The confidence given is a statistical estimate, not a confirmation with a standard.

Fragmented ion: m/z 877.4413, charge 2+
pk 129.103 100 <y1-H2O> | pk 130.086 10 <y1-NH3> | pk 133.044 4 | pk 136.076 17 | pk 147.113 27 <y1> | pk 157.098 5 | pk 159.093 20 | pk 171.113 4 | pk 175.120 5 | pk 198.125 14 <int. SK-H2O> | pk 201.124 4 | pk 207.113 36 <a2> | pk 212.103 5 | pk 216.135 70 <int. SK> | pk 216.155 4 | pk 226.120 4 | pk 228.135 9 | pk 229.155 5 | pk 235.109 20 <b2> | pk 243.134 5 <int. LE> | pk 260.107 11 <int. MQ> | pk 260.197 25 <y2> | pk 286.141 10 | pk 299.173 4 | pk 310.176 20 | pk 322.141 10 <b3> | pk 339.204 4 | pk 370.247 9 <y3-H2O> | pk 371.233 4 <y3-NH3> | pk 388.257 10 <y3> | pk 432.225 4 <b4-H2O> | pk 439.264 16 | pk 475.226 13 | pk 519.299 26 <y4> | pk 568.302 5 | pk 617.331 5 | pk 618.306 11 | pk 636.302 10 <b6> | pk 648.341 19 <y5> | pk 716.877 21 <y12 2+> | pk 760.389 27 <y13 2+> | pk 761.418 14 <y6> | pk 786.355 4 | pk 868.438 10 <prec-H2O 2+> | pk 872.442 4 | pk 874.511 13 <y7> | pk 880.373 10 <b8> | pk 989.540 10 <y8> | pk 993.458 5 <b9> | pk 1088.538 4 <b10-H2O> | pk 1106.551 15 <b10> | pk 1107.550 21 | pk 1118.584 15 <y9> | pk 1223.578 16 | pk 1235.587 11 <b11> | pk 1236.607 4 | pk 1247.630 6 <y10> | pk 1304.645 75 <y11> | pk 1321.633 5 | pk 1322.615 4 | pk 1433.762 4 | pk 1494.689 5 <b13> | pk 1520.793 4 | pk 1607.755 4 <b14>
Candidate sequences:
- SFSKGEEDLLEMQIK (near certain)
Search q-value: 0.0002; Protein's organism: Nematostella vectensis; Observed mass: 1752.868 Da

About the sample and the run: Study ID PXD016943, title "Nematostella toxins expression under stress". Sample species: Nematostella vectensis. Sample details: material: whole polyps (3 females pooled); strain: North Carolina population; treatment: control (20 °C, normal conditions). Digested with trypsin. Recorded with HCD fragmentation (instrument: Q Exactive).